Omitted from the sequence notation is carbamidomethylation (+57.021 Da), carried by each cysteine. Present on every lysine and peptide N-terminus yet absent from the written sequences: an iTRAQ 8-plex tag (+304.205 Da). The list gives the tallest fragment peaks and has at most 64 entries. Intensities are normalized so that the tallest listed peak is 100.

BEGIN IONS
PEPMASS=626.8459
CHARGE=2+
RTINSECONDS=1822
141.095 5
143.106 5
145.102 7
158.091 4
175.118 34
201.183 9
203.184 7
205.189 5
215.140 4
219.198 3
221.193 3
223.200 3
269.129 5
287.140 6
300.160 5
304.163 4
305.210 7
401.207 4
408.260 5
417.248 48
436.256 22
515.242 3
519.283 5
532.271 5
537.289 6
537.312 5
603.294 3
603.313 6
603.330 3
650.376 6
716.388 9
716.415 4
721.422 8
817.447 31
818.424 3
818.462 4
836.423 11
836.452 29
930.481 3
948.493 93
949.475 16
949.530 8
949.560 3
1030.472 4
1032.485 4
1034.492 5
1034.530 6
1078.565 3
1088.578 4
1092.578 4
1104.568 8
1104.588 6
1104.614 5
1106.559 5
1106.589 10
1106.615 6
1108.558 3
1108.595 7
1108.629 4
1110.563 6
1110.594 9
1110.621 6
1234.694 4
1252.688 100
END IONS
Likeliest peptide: MTLADIER (confidence 0.99)
Monoisotopic mass: 1251.6800 Da
Matched intensity: 53%
Bonds covered: 7 of 7
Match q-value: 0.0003
Organism: Felis catus
Neutral mass: 1251.677 Da
Explained peaks: 158.091 is y1-NH3, 175.118 is y1, 287.140 is y2-NH3, 304.163 is y2, 305.210 is whole tag, 401.207 is internal TLAD, 408.260 is a1, 417.248 is y3, 436.256 is b1, 515.242 is y4-NH3, 519.283 is b2-H2O, 532.271 is y4, 537.312 is b2, 603.313 is y5, 650.376 is b3, 716.388 is y6, 721.422 is b4, 817.447 is y7, 818.424 is b5-H2O, 836.452 is b5, 949.530 is b6, 1078.565 is b7, 1252.688 is parent

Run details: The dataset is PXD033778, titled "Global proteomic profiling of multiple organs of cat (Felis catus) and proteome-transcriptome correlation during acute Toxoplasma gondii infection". Sample: Felis catus. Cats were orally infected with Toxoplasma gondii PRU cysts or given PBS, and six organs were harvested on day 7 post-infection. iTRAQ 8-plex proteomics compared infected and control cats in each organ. Sample conditions: time: 7 days post-infection. Proteins were proteolysed with trypsin. Spectra from TripleTOF 5600.